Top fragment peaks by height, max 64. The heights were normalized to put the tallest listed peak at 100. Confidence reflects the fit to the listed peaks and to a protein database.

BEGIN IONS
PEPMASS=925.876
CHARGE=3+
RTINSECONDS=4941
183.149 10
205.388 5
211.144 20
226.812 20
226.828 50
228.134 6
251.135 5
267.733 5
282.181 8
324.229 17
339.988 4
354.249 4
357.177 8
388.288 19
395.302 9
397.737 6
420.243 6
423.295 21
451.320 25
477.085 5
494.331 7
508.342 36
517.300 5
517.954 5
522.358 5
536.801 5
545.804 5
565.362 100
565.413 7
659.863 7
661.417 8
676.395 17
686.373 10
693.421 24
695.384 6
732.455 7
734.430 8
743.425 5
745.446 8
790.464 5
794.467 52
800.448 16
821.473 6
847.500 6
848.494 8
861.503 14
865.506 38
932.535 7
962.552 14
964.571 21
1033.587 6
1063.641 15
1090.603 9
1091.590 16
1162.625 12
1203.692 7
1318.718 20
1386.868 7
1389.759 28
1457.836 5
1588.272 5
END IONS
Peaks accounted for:
  183.149 int. PL-CO
  211.144 int. PL
  228.134 b3
  282.181 int. APL
  324.229 int. PLI
  357.177 b4
  397.737 y5^2
  423.295 int. PLIV
  451.320 y1
  508.342 y2
  536.801 b8-H2O^2
  545.804 b8^2
  565.362 y3
  659.863 b10^2
  661.417 int. K[+304.2071]LD
  676.395 y4-NH3
  686.373 b11-H2O^2
  693.421 y4
  695.384 b11^2
  732.455 int. K[+304.2071]LDA
  790.464 int. EK[+304.2071]LD
  794.467 y5
  800.448 b13^2
  847.500 y6-H2O
  865.506 y6
  964.571 y7
  1033.587 b18-NH3^2
  1063.641 y8
  1090.603 b8
  1203.692 b9
  1318.718 b10
  1386.868 y11
  1389.759 b11
Candidate peptides: {"GAVETAEK[+304.2071]LDAPLIVVATQGGK[+304.2071]": 0.99}
Calculated monoisotopic mass: 2774.6039 Da
Intensity explained: 68%
Bonds covered: 15 of 21

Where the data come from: Proteins were digested with trypsin. What were the spectra measured on? Orbitrap Fusion Lumos.